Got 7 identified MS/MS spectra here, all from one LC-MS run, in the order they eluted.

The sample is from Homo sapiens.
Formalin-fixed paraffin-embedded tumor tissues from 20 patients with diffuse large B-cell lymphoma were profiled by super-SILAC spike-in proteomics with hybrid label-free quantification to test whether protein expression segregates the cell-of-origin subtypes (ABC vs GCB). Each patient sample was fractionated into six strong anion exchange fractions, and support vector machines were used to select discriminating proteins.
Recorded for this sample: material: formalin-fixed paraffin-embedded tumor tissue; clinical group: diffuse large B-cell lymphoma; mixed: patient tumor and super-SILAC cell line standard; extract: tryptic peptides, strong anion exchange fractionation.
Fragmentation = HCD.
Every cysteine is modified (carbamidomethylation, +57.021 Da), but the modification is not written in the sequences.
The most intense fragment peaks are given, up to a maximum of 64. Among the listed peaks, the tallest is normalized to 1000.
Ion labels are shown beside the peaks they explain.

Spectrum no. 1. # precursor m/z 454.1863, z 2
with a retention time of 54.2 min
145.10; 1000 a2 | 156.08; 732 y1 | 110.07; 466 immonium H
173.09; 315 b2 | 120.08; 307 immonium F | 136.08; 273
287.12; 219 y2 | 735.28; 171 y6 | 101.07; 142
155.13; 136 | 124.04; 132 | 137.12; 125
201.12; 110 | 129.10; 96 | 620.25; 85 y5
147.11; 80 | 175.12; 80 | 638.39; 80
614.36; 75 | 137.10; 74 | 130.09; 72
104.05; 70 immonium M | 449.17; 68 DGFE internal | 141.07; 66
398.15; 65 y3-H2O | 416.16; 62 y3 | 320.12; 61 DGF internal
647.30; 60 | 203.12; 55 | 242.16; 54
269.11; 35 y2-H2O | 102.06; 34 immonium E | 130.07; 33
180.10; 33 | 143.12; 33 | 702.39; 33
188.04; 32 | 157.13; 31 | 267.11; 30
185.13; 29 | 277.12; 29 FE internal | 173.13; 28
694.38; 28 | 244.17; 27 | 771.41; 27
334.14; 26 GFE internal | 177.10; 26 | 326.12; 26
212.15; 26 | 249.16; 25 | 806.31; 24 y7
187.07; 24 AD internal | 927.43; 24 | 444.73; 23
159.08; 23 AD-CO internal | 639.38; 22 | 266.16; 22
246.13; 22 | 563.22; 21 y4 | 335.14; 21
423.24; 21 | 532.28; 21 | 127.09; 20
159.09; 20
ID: TADGFEMH
Match confidence: almost certain
Other possibilities: none

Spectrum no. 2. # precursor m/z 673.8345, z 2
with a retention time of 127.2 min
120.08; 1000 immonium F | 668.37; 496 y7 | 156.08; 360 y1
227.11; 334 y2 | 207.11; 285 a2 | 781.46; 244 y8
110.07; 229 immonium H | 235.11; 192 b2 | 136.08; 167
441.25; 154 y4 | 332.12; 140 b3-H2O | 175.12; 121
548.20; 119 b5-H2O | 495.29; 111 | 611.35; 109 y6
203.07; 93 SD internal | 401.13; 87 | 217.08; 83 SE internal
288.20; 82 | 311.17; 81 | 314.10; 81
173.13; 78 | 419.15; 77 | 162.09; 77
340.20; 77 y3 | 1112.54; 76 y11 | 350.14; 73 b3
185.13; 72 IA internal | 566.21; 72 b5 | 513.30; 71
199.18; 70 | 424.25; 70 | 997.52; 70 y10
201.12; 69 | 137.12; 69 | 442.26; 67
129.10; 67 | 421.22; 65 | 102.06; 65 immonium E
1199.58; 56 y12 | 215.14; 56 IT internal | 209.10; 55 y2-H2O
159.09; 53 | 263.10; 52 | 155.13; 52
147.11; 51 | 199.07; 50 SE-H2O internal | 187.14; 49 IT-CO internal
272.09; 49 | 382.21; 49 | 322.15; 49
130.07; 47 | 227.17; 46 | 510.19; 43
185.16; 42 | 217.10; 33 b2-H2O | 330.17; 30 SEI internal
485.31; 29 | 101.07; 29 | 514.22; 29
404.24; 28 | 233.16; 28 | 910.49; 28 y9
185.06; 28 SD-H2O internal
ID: FSDSEIGGITIAH
Match confidence: almost certain
Other possibilities: none

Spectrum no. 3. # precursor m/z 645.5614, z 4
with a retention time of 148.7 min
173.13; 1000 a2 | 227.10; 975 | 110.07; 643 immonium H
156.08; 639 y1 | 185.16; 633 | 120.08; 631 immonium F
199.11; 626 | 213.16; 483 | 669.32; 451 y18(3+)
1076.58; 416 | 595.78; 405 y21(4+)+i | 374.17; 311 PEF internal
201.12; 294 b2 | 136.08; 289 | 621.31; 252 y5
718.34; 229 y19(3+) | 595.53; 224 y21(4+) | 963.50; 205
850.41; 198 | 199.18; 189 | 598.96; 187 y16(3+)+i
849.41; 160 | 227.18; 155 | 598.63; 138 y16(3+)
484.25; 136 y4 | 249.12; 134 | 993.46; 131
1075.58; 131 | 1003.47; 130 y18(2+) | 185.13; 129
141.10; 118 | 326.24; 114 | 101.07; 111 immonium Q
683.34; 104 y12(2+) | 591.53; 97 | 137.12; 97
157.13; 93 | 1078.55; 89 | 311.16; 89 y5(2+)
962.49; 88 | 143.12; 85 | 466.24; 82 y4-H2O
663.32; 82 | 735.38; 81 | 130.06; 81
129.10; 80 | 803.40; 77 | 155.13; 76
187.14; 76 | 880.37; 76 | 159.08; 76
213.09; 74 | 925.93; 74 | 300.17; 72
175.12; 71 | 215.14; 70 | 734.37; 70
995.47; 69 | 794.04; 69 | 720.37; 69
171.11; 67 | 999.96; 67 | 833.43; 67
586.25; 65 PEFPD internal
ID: SLPEFPDSGFHSSLTEQVHSLQH
Match confidence: highly likely
Other possibilities: none

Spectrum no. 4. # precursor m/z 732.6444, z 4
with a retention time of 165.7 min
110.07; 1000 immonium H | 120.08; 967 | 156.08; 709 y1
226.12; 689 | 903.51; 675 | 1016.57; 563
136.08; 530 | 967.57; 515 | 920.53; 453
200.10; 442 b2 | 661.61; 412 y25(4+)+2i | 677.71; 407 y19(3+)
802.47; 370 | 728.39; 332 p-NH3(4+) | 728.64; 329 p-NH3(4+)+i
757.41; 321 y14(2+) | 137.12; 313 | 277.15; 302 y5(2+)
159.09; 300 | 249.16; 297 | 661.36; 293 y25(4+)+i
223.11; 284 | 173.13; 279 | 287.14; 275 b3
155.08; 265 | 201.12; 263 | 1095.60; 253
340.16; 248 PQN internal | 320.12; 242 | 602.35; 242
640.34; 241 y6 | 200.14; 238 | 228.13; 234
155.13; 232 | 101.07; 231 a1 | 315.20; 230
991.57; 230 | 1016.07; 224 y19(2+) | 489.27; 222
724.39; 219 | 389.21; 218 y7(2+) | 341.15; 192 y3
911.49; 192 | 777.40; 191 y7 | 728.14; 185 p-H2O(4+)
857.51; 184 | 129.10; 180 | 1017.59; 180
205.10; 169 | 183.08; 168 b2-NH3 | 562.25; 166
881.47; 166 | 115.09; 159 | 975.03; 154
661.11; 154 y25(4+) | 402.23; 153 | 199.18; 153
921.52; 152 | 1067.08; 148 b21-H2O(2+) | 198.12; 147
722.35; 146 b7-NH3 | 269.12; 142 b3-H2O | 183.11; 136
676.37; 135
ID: QASPQNLGTPGLLHPQTSPLLHSLVGQH
Match confidence: highly likely
Other possibilities: none

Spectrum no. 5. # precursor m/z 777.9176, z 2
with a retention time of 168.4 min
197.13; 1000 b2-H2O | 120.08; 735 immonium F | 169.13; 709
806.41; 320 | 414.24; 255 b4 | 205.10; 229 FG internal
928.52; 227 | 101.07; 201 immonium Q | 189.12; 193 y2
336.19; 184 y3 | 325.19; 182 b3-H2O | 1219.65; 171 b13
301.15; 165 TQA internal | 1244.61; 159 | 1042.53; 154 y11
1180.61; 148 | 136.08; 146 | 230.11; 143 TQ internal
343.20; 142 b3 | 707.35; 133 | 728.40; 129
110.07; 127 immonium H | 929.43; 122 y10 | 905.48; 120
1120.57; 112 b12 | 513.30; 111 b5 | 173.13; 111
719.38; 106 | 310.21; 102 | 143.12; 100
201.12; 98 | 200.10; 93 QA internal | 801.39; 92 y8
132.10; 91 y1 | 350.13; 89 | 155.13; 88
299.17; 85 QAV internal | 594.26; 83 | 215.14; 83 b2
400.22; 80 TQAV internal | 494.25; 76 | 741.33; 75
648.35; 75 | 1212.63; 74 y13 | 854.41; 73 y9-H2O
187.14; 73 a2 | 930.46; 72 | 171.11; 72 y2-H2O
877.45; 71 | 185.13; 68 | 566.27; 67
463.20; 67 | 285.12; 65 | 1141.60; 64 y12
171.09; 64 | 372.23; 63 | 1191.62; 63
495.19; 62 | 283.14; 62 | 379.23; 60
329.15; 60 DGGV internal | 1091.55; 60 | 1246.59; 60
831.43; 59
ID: ITQAVLGAHDGGVFGL
Match confidence: almost certain
Other possibilities: none

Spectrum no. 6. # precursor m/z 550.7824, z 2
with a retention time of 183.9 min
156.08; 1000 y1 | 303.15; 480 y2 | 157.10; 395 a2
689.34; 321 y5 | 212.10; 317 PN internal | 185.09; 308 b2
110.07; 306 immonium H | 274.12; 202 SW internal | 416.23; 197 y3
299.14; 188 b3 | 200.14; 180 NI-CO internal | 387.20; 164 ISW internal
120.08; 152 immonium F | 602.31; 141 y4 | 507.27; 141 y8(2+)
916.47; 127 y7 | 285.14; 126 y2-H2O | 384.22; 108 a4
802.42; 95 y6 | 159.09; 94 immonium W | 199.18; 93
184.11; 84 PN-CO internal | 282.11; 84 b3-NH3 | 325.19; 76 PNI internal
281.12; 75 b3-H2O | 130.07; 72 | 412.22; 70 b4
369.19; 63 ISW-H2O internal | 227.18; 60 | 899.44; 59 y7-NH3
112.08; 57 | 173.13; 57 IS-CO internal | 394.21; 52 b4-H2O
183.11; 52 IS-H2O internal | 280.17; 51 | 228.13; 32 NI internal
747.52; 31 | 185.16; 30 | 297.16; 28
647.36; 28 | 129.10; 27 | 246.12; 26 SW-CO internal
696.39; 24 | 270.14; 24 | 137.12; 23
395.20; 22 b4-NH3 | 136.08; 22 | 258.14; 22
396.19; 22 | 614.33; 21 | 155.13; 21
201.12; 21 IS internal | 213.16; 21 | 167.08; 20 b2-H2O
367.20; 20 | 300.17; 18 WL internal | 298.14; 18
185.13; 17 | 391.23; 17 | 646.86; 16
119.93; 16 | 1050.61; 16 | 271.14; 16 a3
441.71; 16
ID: SPNISWLFH
Match confidence: almost certain
Other possibilities: none

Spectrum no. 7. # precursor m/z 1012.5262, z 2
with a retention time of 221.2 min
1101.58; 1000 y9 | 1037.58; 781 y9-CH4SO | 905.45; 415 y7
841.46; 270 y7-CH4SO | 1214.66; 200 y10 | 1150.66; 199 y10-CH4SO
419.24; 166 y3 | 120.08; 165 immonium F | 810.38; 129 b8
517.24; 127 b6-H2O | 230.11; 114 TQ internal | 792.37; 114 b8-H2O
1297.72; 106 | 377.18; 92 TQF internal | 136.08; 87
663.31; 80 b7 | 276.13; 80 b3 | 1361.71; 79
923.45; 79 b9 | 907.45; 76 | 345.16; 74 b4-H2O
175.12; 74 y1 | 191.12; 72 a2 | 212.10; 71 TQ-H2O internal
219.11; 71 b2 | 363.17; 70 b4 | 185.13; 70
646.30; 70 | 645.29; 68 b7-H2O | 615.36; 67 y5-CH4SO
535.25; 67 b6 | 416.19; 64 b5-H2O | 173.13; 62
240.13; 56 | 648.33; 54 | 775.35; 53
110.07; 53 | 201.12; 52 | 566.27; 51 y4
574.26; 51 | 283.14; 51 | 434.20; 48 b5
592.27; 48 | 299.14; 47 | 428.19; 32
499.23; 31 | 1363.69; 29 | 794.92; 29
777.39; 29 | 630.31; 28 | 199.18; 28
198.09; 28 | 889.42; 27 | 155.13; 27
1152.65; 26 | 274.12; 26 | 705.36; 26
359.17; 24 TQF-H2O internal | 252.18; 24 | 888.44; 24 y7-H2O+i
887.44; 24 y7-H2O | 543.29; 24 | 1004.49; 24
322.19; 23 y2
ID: AFGSATQFLPVPELM(+15.99)PFR
Match confidence: almost certain
Other possibilities: none